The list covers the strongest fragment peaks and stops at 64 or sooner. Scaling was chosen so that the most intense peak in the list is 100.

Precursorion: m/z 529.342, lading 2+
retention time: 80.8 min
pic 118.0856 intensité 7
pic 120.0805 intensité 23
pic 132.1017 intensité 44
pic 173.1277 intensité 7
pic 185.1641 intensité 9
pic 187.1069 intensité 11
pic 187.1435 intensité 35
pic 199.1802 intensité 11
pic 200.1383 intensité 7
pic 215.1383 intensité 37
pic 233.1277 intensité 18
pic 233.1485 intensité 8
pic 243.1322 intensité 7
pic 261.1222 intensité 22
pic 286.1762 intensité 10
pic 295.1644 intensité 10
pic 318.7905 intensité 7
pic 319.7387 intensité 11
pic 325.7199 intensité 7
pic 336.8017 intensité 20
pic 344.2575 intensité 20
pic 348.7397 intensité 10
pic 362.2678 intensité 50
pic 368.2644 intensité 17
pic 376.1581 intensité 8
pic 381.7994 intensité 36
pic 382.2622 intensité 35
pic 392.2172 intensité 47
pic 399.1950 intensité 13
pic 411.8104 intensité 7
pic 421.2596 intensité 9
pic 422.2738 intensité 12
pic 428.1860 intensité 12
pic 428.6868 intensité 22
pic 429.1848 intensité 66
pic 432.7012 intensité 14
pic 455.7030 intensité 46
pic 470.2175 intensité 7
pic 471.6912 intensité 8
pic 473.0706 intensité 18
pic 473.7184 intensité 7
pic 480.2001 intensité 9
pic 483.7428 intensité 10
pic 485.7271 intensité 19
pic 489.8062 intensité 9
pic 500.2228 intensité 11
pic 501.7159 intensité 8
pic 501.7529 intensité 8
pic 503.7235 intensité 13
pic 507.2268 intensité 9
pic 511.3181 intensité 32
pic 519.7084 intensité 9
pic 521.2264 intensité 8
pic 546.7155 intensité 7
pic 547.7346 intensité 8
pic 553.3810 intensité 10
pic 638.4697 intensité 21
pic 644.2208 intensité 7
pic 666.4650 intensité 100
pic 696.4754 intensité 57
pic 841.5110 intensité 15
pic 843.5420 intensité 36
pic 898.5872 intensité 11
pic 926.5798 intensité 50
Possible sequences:
1) GLLRIIPYL (confidence 0.98)
Modifications: none
Elemental formula: C52H88N12O11
Theoretical neutral mass: 1056.6696 Da
Explained intensity: 26%
Bonds covered: 4 of 8
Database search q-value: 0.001
Source protein: E3 ubiquitin-protein ligase UBR4 (UBR4, Q5T4S7)
Organism: Homo sapiens
Measured neutral mass: 1056.669 Da
Ion assignments:
132.1017	y1
295.1644	y2
392.2172	y3
553.3810	b5
666.4650	b6
382.2622	b7(2+)
926.5798	b8
638.4697	a6
898.5872	a8

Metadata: The biological material was derived from Homo sapiens. Conditions of this sample: material: tumor tissue; clinical group: clear cell renal cell carcinoma; extract: HLA class I peptides (W6/32 immunoprecipitation). Protease: none. Which instrument and fragmentation? LTQ Orbitrap and HCD.